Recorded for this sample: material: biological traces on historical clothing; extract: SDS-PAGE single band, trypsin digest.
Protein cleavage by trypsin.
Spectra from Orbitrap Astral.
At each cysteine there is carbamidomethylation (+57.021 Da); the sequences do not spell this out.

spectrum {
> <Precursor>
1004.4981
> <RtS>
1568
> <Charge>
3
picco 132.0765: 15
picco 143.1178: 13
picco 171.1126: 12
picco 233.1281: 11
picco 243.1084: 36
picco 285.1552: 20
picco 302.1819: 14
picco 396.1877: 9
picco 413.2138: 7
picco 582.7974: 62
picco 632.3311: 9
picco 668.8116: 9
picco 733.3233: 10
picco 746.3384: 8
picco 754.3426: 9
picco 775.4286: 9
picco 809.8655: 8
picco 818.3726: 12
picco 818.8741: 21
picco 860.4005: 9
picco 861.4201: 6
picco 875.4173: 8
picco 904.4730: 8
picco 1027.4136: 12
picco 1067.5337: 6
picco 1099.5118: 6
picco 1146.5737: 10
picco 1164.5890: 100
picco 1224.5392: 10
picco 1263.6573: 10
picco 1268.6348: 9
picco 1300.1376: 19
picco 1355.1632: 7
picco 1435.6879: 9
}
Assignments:
775.4286 y8+
904.4730 y9+
1067.5337 y10+
1164.5890 y11+
582.7974 y11++
1263.6573 y12+
632.3311 y12++
1300.1376 y24++
171.1126 b2+
285.1552 b3+
413.2138 b4+
754.3426 b14++
818.3726 b15++
1146.5737 y11-H2O+
1355.1632 y25-H2O++
396.1877 b4-NH3+
809.8655 b15-NH3++
143.1178 a2+
243.1084 internal NQ
818.8741 b15++ M+1
Suggested sequence: GINQPVLVM(ox)HGDDDQIVPYENSGVLSAK
P(correct): 0.90
Formula: C130H207N35O45S
Precursor error: +0.6 ppm
Cleavages seen: 10 of 27
Order not shown by the fragments: G1-I2, P5-D14, N21-K28